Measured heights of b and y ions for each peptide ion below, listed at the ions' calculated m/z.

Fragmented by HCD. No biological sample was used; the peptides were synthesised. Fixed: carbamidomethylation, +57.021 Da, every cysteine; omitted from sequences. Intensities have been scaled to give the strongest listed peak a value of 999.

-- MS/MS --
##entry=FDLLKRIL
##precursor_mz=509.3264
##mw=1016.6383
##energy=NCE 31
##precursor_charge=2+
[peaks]
132.102 | 30 "y1"
245.186 | 30 "y2"
263.103 | 599 "b2"
265.195 | 30 "y4 2+"
321.737 | 180 "y5 2+"
376.187 | 290 "b3"
378.279 | 689 "y6 2+"
387.237 | 190 "b6 2+"
401.287 | 230 "y3"
435.792 | 609 "y7 2+"
443.779 | 90 "b7 2+"
529.382 | 969 "y4"
642.466 | 999 "y5"
755.550 | 589 "y6"
773.467 | 40 "b6"
870.577 | 400 "y7"

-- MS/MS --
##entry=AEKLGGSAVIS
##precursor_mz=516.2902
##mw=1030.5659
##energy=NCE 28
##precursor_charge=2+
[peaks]
106.050 | 120 "y1"
201.087 | 70 "b2"
219.134 | 759 "y2"
318.202 | 10 "y3"
329.182 | 30 "b3"
357.693 | 180 "b8 2+"
407.227 | 340 "b9 2+"
442.266 | 50 "b4"
463.769 | 50 "b10 2+"
499.287 | 30 "b5"
556.309 | 20 "b6"
643.341 | 30 "b7"
714.378 | 330 "b8"
813.446 | 999 "b9"
831.493 | 40 "y9"
926.531 | 50 "b10"

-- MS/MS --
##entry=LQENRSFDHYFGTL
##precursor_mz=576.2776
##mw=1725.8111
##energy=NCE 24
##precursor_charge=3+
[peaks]
132.102 | 609 "y1"
233.150 | 170 "y2"
242.150 | 230 "b2"
290.171 | 30 "y3"
371.193 | 30 "b3"
437.239 | 20 "y4"
495.736 | 10 "b8 2+"
564.265 | 210 "b9 2+"
600.303 | 20 "y5"
645.797 | 250 "b10 2+"
678.820 | 70 "y11 2+"
719.331 | 230 "b11 2+"
743.341 | 709 "y12 2+"
747.842 | 619 "b12 2+"
798.365 | 999 "b13 2+"
807.371 | 320 "y13 2+"
852.389 | 10 "y7"
990.464 | 20 "b8"
1127.523 | 20 "b9"

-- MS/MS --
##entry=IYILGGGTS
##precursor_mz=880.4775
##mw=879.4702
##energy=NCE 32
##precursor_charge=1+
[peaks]
207.098 | 20 "y2"
277.155 | 999 "b2"
378.162 | 50 "y5"
390.239 | 420 "b3"
491.246 | 150 "y6"
503.323 | 30 "b4"
604.330 | 40 "y7"

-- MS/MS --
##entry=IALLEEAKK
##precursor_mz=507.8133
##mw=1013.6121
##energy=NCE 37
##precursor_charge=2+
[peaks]
147.113 | 160 "y1"
185.128 | 999 "b2"
275.208 | 260 "y2"
298.213 | 200 "b3"
346.245 | 320 "y3"
359.211 | 70 "y6 2+"
415.753 | 80 "y7 2+"
451.271 | 50 "y8 2+"
475.287 | 250 "y4"
604.330 | 519 "y5"
717.414 | 689 "y6"
830.498 | 629 "y7"
901.535 | 549 "y8"